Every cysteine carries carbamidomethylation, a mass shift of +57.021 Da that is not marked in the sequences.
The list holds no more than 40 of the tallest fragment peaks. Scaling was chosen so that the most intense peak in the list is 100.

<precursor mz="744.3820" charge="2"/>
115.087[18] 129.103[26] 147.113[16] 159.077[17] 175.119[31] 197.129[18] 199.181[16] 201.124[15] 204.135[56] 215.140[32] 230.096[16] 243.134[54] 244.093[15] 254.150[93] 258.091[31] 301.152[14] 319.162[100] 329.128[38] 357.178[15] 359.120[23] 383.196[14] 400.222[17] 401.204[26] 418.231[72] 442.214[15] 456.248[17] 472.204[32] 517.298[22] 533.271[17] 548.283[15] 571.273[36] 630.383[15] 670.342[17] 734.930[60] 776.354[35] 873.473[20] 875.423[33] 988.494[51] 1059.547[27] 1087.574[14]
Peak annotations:
- y1-H2O+, 129.103
- y1+, 147.113
- b2+, 159.077
- internal TI-H2O, 197.129
- y2+, 204.135
- internal TI, 215.140
- internal IE, 243.134
- internal DGA, 244.093
- b3-H2O+, 254.150
- y3-H2O+, 301.152
- y3+, 319.162
- internal GADL, 357.178
- internal DGAD, 359.120
- b4-H2O+, 383.196
- y4-H2O+, 400.222
- b4+, 401.204
- y4+, 418.231
- y5+, 517.298
- y6+, 630.383
- y9+, 873.473
- y10+, 988.494
- y11+, 1087.574
Peptide: GTIEVDGADLVVN(+0.98)GK (confident, 99%)
Modifications: deamidation on N13
Chemical formula: C63H106N16O25
Error: -1.4 ppm
Explained intensity: 61%
Cleavages seen: 10 of 14
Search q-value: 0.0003
Order not shown by the fragments: G1-T2, I3-E4, G7-D9

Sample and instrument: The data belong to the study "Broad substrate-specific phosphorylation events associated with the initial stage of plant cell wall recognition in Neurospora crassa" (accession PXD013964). Origin (species): Neurospora crassa. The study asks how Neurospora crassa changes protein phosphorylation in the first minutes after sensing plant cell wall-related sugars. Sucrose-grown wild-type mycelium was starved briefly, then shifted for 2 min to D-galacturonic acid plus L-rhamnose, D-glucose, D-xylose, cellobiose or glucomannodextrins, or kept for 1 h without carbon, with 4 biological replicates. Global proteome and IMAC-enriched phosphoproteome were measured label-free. Sample conditions: strain: FGSC 2489; genotype: wild type; medium: Vogel's salts, pre-grown on 2% sucrose; treatment: cellobiose; dose: 0.5%; time: 2 minute. Enzymatic digestion was performed using trypsin. Instrument used: Q Exactive.